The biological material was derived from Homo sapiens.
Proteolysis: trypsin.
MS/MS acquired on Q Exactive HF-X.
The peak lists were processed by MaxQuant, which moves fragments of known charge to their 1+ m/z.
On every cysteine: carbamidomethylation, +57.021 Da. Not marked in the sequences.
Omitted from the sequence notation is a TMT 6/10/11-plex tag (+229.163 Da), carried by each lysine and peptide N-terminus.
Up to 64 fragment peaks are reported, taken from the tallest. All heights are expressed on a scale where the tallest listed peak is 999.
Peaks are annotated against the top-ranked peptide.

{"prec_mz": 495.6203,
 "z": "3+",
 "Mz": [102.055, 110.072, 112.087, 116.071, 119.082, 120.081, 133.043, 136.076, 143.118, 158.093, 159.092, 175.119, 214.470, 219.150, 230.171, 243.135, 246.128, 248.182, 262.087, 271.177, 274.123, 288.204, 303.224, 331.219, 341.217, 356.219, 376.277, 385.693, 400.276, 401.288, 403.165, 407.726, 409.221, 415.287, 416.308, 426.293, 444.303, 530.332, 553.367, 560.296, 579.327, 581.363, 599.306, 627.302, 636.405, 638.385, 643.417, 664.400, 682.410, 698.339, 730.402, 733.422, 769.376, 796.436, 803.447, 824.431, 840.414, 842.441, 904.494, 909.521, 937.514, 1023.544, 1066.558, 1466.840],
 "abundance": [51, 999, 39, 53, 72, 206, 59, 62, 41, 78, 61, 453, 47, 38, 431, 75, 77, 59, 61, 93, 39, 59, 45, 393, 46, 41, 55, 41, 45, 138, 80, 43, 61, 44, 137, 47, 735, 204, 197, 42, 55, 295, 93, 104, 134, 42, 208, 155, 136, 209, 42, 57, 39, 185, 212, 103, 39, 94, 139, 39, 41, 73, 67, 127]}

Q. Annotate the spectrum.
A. 175.12: y1 +R, 288.20: y2 +L, 401.29: y3 +L, 530.33: y4 +E, 643.42: y5 +L, 803.45: y6 +C, 904.49: y7 +T, 331.22: b1 +T, 444.30: b2 +L, 581.36: b3 +H, 682.41: b4 +T, 842.44: b5 +C, 158.09: y1-NH3, 271.18: y2-NH3, 1023.54: y8-H2O, 426.29: b2-H2O, 664.40: b4-H2O, 824.43: b5-H2O, 937.51: b6-H2O, 1066.56: b7-H2O, 303.22: a1, 416.31: a2, 553.37: a3, 243.14: int LE, 246.13: int CL-CO, 262.09: int TC, 274.12: int CL, 356.22: int LEL, 403.17: int CLE, 102.06: Imm-E, 110.07: Imm-H, 112.09: Imm-R-NH3, 133.04: Imm-C(cam), 230.17: tag ion

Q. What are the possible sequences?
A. TLHTCLELLR, probability 99%

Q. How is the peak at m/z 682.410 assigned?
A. Assignment for m/z 682.410: b4, i.e. the first 4 residues (TLHT), charge 1+.

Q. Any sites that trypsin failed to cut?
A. There are none.

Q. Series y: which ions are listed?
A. y1, y2, y3, y4, y5, y6 and y7.

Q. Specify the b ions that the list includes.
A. b1, b2, b3, b4 and b5.